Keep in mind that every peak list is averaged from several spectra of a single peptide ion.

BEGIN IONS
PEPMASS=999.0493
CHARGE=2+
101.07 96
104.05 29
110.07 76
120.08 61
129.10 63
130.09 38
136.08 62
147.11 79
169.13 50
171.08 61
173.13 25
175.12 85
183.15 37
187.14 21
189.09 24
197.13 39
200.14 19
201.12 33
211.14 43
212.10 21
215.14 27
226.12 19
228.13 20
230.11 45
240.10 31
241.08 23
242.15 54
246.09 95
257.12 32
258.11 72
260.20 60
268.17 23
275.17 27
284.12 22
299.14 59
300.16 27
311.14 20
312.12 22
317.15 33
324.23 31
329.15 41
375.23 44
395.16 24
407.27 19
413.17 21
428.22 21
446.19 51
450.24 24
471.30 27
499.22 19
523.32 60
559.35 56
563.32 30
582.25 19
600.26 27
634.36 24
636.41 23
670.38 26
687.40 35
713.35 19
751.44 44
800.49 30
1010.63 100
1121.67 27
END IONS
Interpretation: STQEATLQQPLLQAIDLK
Confidence in the match: very high
Modifications: none | Elemental formula: C87H149N23O30 | Theoretical neutral mass: 1996.0841 Da | Share of listed intensity explained: 46% | Protein match: Dipeptide transport ATP-binding protein DppF (dppF, P37313) | Protein positions: 2-19 | Organism: Escherichia coli | Residues whose order the peaks leave open: S1-T2, A5-Q9, P10-L11, A14-I15
Interpreted peaks: 101.07 is immonium Q; 129.10 is y(1)-H2O; 130.09 is y(1)-NH3; 147.11 is y(1); 171.08 is b(2)-H2O; 189.09 is b(2); 260.20 is y(2); 299.14 is b(3)-H2O; 300.16 is int AID; 311.14 is int QEA-H2O; 317.15 is b(3); 324.23 is int PLL; 329.15 is int QEA; 375.23 is y(3); 428.22 is int QAID; 446.19 is b(4); 499.22 is b(5)-H2O; 523.32 is int PLLQA; 559.35 is y(5); 600.26 is b(6)-H2O; 636.41 is int PLLQAI; 670.38 is y(6)-NH3; 687.40 is y(6); 713.35 is b(7)-H2O; 800.49 is y(7); 1010.63 is y(9); 1121.67 is y(10)-NH3

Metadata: The analysed material came from Escherichia coli. MS2 fragmentation method: HCD.